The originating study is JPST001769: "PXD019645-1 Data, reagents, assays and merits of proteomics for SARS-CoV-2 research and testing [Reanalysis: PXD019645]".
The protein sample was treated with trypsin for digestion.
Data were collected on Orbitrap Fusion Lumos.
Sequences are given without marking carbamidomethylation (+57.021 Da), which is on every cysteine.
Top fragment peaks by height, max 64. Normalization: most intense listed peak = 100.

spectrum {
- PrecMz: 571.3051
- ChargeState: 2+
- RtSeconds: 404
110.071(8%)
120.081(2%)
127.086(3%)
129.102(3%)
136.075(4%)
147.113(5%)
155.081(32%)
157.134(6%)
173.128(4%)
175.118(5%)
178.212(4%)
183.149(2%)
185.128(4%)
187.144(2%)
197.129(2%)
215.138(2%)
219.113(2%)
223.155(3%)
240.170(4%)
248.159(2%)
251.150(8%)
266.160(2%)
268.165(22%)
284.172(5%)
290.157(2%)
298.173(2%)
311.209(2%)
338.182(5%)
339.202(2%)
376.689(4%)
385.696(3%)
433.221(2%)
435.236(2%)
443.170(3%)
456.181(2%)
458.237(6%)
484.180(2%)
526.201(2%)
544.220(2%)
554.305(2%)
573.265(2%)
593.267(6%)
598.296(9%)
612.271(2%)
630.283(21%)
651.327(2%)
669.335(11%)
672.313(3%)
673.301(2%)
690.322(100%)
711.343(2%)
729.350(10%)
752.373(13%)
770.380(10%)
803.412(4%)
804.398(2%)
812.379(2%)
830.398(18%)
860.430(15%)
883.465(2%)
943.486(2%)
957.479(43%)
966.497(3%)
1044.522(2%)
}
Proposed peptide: IAPGLPGCQTK
ID confidence: 99%
Modified residues: only the fixed ones
Elemental formula: C49H84N14O15S
Mass error: -0.4 ppm
Intensity explained: 56%
Backbone bonds with an ion: 7 of 10
Residues whose order the peaks leave open: I1-A2, G7-Q9
Peak identities: 690.32 = y6+ | 957.48 = y9+ | 155.08 = internal PG | 268.17 = internal PGL | 860.43 = y8+ | 157.13 = a2+ | 593.27 = y5+ | 147.11 = y1+ | 803.41 = y7+ | 185.13 = b2+ | 129.10 = y1-H2O+ | 672.31 = y6-H2O+ | 127.09 = internal PG-CO | 443.17 = internal PGCQ | 311.21 = a4+ | 339.20 = b4+ | 673.30 = y6-NH3+ | 544.22 = internal PGCQT | 248.16 = y2+